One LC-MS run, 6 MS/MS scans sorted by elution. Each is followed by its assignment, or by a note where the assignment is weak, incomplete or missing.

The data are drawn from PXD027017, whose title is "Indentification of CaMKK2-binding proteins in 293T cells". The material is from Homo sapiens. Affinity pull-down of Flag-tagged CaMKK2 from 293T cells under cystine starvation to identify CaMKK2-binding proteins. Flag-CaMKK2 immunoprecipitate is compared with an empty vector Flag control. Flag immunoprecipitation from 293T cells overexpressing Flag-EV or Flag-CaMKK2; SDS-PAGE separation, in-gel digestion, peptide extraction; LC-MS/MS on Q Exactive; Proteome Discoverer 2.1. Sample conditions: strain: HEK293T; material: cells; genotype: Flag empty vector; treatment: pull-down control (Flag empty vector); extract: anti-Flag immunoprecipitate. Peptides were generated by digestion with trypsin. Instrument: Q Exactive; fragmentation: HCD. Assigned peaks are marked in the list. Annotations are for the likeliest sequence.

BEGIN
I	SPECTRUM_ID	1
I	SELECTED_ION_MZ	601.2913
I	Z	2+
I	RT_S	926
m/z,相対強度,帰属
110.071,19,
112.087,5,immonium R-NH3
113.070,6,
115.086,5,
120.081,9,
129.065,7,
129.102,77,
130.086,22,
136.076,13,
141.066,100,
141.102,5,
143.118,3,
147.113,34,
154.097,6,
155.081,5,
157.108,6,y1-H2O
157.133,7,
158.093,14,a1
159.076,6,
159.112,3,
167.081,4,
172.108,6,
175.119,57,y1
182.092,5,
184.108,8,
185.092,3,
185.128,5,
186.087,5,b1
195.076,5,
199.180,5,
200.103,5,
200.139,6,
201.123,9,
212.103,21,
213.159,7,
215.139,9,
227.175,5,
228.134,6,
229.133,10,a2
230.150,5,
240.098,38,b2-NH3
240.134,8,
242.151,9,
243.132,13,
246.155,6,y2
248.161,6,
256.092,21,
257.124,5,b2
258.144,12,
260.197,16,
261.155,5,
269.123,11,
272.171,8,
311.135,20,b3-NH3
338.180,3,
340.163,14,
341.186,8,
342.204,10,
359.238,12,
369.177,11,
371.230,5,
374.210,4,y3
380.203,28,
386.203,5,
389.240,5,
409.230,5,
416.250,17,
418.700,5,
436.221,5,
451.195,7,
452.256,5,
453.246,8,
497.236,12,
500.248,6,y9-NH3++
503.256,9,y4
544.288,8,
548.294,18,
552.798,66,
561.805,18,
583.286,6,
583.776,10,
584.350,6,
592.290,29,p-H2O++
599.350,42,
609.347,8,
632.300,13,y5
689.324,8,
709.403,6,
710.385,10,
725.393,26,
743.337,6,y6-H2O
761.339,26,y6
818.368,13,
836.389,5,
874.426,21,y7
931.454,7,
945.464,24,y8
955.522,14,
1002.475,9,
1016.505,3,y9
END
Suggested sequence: (+57.02)-QAALEEEQAR [0.40]; or something else [0.60]

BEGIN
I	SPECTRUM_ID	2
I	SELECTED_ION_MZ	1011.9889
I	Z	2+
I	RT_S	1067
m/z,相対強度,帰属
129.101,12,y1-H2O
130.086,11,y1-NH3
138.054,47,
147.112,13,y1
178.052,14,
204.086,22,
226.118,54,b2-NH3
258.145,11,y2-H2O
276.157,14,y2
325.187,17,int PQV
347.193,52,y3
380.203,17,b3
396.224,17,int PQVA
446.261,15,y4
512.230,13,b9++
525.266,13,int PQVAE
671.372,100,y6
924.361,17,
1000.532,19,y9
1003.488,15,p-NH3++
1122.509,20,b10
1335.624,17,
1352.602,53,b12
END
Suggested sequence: (+57.02)-KGHEENGDVVTEPQVAEK [0.25]; or KGH(+57.02)EENGDVVTEPQVAEK [0.10]; or something else [0.65]
The fragments leave the site open.

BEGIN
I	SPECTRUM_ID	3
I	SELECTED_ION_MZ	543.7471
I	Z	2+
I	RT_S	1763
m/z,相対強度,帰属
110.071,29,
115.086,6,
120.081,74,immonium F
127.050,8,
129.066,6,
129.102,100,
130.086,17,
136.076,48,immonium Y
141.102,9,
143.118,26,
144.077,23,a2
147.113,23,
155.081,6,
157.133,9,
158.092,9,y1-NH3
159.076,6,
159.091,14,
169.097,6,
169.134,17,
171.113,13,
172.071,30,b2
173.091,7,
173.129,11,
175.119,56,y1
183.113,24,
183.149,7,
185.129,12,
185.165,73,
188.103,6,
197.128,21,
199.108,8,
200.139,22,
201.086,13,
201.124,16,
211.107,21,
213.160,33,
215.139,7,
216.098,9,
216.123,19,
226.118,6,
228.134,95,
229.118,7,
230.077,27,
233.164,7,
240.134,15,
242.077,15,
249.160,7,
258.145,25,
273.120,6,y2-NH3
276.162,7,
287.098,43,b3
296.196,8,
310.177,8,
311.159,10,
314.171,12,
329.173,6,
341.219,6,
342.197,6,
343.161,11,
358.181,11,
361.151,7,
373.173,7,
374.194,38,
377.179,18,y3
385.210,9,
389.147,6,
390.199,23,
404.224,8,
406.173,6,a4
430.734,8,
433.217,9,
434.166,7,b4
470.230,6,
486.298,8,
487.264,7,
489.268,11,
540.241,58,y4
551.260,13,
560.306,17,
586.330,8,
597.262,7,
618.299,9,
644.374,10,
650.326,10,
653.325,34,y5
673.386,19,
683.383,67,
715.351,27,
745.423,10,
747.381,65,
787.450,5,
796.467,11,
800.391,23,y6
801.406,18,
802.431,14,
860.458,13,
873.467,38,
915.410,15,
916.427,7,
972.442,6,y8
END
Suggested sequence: (+57.02)-GGDFLYSDR [0.85]; or something else [0.15]
Monoisotopic mass: 1085.4778 Da
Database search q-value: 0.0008
Source protein: Copper homeostasis protein cutC homolog (CUTC, Q9NTM9)

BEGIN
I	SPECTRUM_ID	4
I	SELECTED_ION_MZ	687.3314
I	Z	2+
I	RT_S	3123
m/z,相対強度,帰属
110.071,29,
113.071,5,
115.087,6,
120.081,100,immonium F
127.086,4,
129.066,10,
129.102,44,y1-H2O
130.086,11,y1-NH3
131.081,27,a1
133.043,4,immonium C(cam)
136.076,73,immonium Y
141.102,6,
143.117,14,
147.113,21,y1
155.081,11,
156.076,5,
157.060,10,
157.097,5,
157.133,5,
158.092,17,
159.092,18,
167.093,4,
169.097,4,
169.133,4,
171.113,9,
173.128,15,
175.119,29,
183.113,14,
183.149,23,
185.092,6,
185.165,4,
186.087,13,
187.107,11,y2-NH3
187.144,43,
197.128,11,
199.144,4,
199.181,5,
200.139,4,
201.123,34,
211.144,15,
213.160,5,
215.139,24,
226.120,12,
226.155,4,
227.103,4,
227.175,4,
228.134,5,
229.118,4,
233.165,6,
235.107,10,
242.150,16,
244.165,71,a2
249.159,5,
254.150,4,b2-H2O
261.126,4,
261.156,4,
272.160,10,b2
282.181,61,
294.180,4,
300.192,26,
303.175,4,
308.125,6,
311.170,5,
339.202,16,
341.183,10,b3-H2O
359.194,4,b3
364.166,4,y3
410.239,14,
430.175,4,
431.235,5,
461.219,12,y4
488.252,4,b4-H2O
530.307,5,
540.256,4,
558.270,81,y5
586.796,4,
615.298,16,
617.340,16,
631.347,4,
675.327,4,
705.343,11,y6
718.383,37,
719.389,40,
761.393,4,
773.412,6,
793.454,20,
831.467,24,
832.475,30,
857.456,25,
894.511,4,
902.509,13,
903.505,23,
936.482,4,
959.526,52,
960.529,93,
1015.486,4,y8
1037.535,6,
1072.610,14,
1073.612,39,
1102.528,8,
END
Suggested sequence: (+57.02)-TLSFYFPPC(+57.02)GK [0.70]; or something else [0.30]

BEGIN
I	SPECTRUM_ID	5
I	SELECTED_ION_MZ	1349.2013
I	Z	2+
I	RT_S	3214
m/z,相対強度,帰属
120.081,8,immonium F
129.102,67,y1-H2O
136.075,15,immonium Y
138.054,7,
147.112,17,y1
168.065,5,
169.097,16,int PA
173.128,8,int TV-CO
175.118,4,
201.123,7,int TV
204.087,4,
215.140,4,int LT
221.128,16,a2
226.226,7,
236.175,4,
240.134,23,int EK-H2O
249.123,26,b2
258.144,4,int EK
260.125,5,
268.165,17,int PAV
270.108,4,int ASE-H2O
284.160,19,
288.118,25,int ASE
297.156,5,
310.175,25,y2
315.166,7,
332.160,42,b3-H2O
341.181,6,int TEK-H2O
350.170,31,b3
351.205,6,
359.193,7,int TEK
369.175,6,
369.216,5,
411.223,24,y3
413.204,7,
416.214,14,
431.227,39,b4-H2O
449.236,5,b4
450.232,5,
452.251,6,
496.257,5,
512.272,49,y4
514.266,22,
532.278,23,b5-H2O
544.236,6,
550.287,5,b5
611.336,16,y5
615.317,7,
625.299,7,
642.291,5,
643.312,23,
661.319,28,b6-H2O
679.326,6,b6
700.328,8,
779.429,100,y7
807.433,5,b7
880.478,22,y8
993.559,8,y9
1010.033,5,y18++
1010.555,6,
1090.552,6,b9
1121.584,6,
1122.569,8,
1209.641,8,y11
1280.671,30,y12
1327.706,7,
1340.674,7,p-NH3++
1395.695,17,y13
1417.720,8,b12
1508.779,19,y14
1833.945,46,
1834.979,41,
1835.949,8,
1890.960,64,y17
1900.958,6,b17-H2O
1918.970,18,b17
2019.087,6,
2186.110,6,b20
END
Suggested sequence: TFTVTEKPE(+57.02)VIDASELTPAVTTYK [0.55]; or TFTVTEK(+57.02)PEVIDASELTPAVTTYK [0.15]; or something else [0.30]
The fragments leave the site open.

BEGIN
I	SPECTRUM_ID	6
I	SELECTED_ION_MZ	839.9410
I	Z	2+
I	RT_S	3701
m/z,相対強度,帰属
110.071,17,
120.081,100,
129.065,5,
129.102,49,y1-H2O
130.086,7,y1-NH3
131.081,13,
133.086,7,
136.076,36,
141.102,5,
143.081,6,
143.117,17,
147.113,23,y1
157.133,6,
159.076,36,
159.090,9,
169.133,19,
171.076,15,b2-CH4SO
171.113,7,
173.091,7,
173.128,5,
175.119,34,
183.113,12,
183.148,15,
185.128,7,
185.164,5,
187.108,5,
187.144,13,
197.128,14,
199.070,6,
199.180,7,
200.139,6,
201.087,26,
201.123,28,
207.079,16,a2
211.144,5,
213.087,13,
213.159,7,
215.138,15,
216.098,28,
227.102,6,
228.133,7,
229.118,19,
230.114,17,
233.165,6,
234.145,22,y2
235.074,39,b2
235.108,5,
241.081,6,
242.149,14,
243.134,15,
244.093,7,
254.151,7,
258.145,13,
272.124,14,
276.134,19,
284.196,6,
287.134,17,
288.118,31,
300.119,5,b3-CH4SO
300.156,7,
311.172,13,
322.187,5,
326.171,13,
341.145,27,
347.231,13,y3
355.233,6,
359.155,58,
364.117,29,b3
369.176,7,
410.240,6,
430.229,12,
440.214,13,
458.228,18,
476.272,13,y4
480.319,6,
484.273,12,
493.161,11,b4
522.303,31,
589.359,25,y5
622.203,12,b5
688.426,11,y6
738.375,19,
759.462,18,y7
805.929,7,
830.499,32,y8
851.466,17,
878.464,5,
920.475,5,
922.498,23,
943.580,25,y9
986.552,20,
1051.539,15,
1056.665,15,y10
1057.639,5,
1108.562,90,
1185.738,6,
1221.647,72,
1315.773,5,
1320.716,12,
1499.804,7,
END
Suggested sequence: M(+15.99)SEEELLAAVLEISK with an M+1 precursor [0.99]
Monoisotopic mass: 1676.8543 Da
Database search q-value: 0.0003
Source protein: Ubiquitin carboxyl-terminal hydrolase 37 (USP37, Q86T82)